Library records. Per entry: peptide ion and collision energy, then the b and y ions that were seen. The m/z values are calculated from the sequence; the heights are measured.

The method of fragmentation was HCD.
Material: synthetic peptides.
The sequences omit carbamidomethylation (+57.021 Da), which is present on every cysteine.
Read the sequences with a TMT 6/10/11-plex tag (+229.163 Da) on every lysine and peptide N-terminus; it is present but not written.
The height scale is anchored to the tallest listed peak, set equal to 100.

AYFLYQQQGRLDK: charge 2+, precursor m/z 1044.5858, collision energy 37
1) 301.207/59 (b1)
2) 376.276/100 (y1)
3) 464.271/59 (b2)
4) 491.303/7 (y2)
5) 604.387/13 (y3)
6) 611.339/59 (b3)
7) 682.878/4 (y9++)
8) 724.423/51 (b4)
9) 742.896/10 (b10++)
10) 812.954/6 (y11++)
11) 817.509/10 (y5)
12) 856.952/48 (b12++)
13) 887.486/18 (b5)
14) 894.486/5 (y12++)
15) 945.568/4 (y6)
16) 1015.545/9 (b6)
17) 1073.626/10 (y7)
18) 1143.604/8 (b7)
19) 1201.685/8 (y8)
20) 1364.748/16 (y9)
21) 1477.832/8 (y10)

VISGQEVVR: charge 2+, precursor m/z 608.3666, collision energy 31
1) 175.119/100 (y1)
2) 274.187/6 (y2)
3) 329.239/61 (b1)
4) 373.256/25 (y3)
5) 442.323/29 (b2)
6) 502.298/2 (y4)
7) 529.355/18 (b3)
8) 586.376/17 (b4)
9) 630.357/3 (y5)
10) 687.378/15 (y6)
11) 714.435/32 (b5)
12) 774.410/49 (y7)
13) 843.477/89 (b6)
14) 887.495/98 (y8)
15) 942.546/53 (b7)
16) 1041.614/35 (b8)

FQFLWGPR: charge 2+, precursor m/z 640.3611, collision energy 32
1) 175.119/15 (y1)
2) 272.172/10 (y2)
3) 329.193/15 (y3)
4) 377.239/35 (b1)
5) 505.297/30 (b2)
6) 515.273/15 (y4)
7) 628.357/13 (y5)
8) 652.366/46 (b3)
9) 765.450/100 (b4)
10) 775.425/24 (y6)
11) 903.484/50 (y7)
12) 951.529/55 (b5)
13) 1008.550/53 (b6)

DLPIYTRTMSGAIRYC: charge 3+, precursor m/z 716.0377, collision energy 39
1) 179.048/50 (y1)
2) 342.112/21 (y2)
3) 345.197/100 (b1)
4) 458.281/78 (b2)
5) 498.213/9 (y3)
6) 555.334/20 (b3)
7) 668.418/55 (b4)
8) 704.379/7 (b10++)
9) 732.890/26 (b11++)
10) 739.356/12 (y6)
11) 768.408/34 (b12++)
12) 824.950/14 (b13++)
13) 826.388/24 (y7)
14) 831.481/14 (b5)
15) 844.916/23 (y14++)
16) 901.458/54 (y15++)
17) 957.428/15 (y8)
18) 1058.476/20 (y9)

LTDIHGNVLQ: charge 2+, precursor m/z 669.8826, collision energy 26
1) 260.160/1 (y2)
2) 405.240/3 (b5++)
3) 433.750/4 (b6++)
4) 490.772/42 (b7++)
5) 530.293/1 (y5)
6) 540.306/100 (b8++)
7) 559.329/15 (b3)
8) 596.848/65 (b9++)
9) 667.352/3 (y6)
10) 672.413/7 (b4)
11) 780.436/5 (y7)
12) 809.472/11 (b5)
13) 866.493/2 (b6)
14) 980.536/2 (b7)
15) 1079.605/2 (b8)

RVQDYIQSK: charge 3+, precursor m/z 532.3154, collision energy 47
1) 193.639/9 (b1++)
2) 232.158/2 (y2++)
3) 243.174/2 (b2++)
4) 307.203/9 (b3++)
5) 364.716/100 (b4++)
6) 376.276/17 (y1)
7) 386.271/5 (b1)
8) 446.248/8 (b5++)
9) 463.308/23 (y2)
10) 485.340/6 (b2)
11) 502.790/2 (b6++)
12) 591.366/11 (y3)
13) 613.398/2 (b3)
14) 704.450/2 (y4)
15) 728.425/17 (b4)
16) 867.514/1 (y5)
17) 891.489/4 (b5)

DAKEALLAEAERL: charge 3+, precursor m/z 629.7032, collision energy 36
1) 132.102/4 (y1)
2) 288.203/34 (y2)
3) 345.197/41 (b1)
4) 387.250/15 (b3++)
5) 416.234/6 (b2)
6) 417.246/4 (y3)
7) 451.771/54 (b4++)
8) 487.290/73 (b5++)
9) 488.283/44 (y4)
10) 543.832/100 (b6++)
11) 600.374/93 (b7++)
12) 617.325/12 (y5)
13) 635.892/71 (b8++)
14) 688.362/37 (y6)
15) 700.414/83 (b9++)
16) 735.932/31 (b10++)
17) 736.438/36 (y11++)
18) 771.956/45 (y12++)
19) 800.453/33 (b11++)
20) 801.446/38 (y7)
21) 914.531/13 (y8)
22) 973.572/2 (b5)
23) 985.568/16 (y9)
24) 1086.656/2 (b6)
25) 1114.610/6 (y10)

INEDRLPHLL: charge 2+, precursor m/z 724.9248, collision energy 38
1) 132.102/3 (y1)
2) 245.186/5 (y2)
3) 343.254/28 (b1)
4) 382.245/19 (y3)
5) 429.238/47 (b5++)
6) 457.297/14 (b2)
7) 479.298/34 (y4)
8) 485.780/7 (b6++)
9) 534.306/12 (b7++)
10) 553.801/3 (y9++)
11) 586.340/21 (b3)
12) 592.382/4 (y5)
13) 602.835/100 (b8++)
14) 659.377/38 (b9++)
15) 701.367/44 (b4)
16) 748.483/47 (y6)
17) 857.468/15 (b5)
18) 863.510/21 (y7)
19) 970.552/8 (b6)
20) 992.552/4 (y8)
21) 1106.595/34 (y9)

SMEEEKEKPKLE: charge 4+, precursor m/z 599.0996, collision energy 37
1) 148.060/28 (y1)
2) 261.145/3 (y2)
3) 317.202/23 (b1)
4) 358.231/3 (y4++)
5) 448.243/15 (b2)
6) 520.343/45 (y7+++)
7) 536.860/59 (y5++)
8) 560.314/75 (b8+++)
9) 563.357/57 (y8+++)
10) 577.285/37 (b3)
11) 592.665/17 (b9+++)
12) 596.818/22 (b6++)
13) 601.381/25 (y6++)
14) 606.371/37 (y9+++)
15) 618.402/8 (y3)
16) 649.385/15 (y10+++)
17) 661.339/57 (b7++)
18) 693.065/29 (y11+++)
19) 706.328/33 (b4)
20) 715.455/100 (y4)
21) 780.010/8 (y7++)
22) 835.370/26 (b5)
23) 839.968/8 (b8++)
24) 909.053/7 (y9++)
25) 973.574/5 (y10++)
26) 1039.094/11 (y11++)

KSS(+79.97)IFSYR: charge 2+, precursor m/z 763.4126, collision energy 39
1) 175.119/100 (y1)
2) 338.182/23 (y2)
3) 425.214/19 (y3)
4) 572.283/18 (y4)
5) 587.428/39 (b1)
6) 674.460/12 (b2)
7) 685.367/24 (y5)

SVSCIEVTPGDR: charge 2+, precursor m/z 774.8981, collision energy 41
1) 175.119/100 (y1)
2) 290.146/5 (y2)
3) 317.202/66 (b1)
4) 347.167/3 (y3)
5) 416.271/29 (b2)
6) 444.220/50 (y4)
7) 503.303/25 (b3)
8) 545.268/11 (y5)
9) 644.336/21 (y6)
10) 663.333/61 (b4)
11) 773.379/7 (y7)
12) 776.417/29 (b5)
13) 886.463/6 (y8)
14) 905.460/59 (b6)
15) 1004.528/10 (b7)
16) 1046.494/4 (y9)
17) 1105.576/2 (b8)
18) 1133.526/11 (y10)
19) 1232.594/4 (y11)
20) 1374.677/5 (b11)